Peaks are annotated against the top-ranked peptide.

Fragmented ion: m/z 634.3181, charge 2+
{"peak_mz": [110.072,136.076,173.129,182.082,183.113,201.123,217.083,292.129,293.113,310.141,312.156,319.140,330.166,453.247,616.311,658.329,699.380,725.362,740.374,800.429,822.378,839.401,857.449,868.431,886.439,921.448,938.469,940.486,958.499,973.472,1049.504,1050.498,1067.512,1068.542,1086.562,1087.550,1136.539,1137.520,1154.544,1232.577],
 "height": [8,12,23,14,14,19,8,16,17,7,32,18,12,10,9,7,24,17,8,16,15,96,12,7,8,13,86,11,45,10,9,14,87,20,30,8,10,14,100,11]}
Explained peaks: {"y(1)": 182.082, "y(2)": 310.141, "y(6)": 725.362, "y(7)": 839.401, "y(8)": 938.469, "y(9)": 1067.512, "y(10)": 1154.544, "b(2)": 201.123, "b(3)": 330.166, "b(6)": 699.380, "b(7)": 800.429, "b(8)": 857.449, "b(9)": 958.499, "b(10)": 1086.562, "y(2)-H2O": 292.129, "y(2)-NH3": 293.113, "y(7)-NH3": 822.378, "y(8)-NH3": 921.448, "y(9)-H2O": 1049.504, "y(10)-H2O": 1136.539, "y(10)-NH3": 1137.520, "b(2)-H2O": 183.113, "b(3)-H2O": 312.156, "b(9)-H2O": 940.486, "b(10)-H2O": 1068.542, "a(2)": 173.129, "SE internal": 217.083, "imm. Y": 136.076}
First choice: LSEVNRTGTQY 99%
Calculated monoisotopic mass: 1266.6204 Da
Precursor error: +1.0 ppm
Backbone bonds with an ion: 10 of 10
Protein: Serpin B8 (SERPINB8, P50452)
Protein positions: 74-84
Observed mass: 1266.622 Da
Stretches of unproven order: none

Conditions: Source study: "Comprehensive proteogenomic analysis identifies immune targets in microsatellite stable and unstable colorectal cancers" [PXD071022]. Sample: Homo sapiens. Experimental condition: material: primary tumor tissue (colon); clinical group: colorectal adenocarcinoma; extract: HLA class I peptides (W6/32 immunoprecipitation). These peptides were analyzed without prior protease digestion. The instrument used was Orbitrap Ascend.